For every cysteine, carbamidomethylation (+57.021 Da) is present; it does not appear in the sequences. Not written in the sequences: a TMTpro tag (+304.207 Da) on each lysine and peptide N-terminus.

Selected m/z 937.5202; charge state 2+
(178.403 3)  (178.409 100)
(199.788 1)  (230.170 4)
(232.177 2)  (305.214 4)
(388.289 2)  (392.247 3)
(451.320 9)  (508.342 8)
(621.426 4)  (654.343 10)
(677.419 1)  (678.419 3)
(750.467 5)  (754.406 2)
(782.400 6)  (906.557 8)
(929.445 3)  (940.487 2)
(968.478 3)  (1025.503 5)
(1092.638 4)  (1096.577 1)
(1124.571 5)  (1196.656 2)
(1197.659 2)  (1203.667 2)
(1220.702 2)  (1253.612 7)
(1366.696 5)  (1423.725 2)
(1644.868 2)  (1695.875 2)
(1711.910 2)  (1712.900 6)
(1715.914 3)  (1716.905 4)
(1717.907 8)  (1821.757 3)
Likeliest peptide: SFDQWGVELGK [high]
Chemical formula: C74[13C]14H134N16[15N]4O24; Monoisotopic mass: 1873.0231 Da; Precursor mass error: +1.5 ppm; Matched intensity: 39%; Bonds covered: 9 of 10; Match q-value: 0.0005; Protein: Glucose-6-phosphate isomerase (GPI, P06744); Protein positions: 509-519; Taxon: Homo sapiens; Specificity: one end was not made by the enzyme
Interpreted peaks: 305.214 tag ion | 392.247 b1 | 451.320 y1 | 508.342 y2 | 621.426 y3 | 654.343 b3 | 750.467 y4 | 754.406 a4 | 782.400 b4 | 906.557 y6 | 940.487 a5 | 968.478 b5 | 1025.503 b6 | 1092.638 y7 | 1096.577 a7 | 1124.571 b7 | 1203.667 y8-NH3 | 1220.702 y8 | 1253.612 b8 | 1366.696 b9 | 1423.725 b10

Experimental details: Sample organism: Homo sapiens. Sample details: strain: HCT116; material: cell lysate; extract: soluble fraction after 48-58 °C heat gradient; multiplexed treatments: water control, O-acetyl-ADP-ribose, ADP-ribose, nicotinamide, NAD, AMP (1 mM each). The digestion used trypsin. The peptide ions were fragmented by HCD; the mass spectrometer was Orbitrap Fusion Lumos.